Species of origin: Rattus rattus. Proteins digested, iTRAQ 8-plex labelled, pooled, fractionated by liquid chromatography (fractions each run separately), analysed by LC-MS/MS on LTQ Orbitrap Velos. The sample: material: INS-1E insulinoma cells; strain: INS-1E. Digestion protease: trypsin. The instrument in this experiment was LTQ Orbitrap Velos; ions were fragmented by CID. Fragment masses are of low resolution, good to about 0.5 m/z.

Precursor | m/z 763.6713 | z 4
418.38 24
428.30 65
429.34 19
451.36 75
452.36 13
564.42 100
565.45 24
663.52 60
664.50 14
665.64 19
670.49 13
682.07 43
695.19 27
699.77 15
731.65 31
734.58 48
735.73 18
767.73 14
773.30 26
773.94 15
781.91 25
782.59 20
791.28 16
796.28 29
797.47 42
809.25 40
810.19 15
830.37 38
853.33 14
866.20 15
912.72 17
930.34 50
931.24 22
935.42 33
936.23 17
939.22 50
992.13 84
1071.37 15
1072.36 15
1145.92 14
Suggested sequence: (+42.01)-ASEK(+304.21)PQDLM(+15.99)VTC(+57.02)TAPVNIAVIK(+304.21)
P(correct): 90%
Could also be: none
PTMs: acetylation on the N-terminus, an iTRAQ 8-plex tag on K4, oxidation on M9, carbamidomethylation on C12 and an iTRAQ 8-plex tag on K22 | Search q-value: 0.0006 | Protein: Diphosphomevalonate decarboxylase (Mvd, Q62967) | Residues: 2-23 | Residues the ladder does not order: A1-K4, P5-M9, A14-I18
Fragment annotation: [(451.36, "y1+"), (564.42, "y2+"), (663.52, "y3+"), (734.58, "y4+"), (665.64, "y10++"), (796.28, "y12++"), (1145.92, "y18++"), (682.07, "b9++"), (731.65, "b10++"), (781.91, "b11++"), (912.72, "b13++"), (939.22, "b14-H2O++"), (452.36, "y1+ iso1"), (565.45, "y2+ iso1"), (664.50, "y3+ iso1"), (735.73, "y4+ iso1")]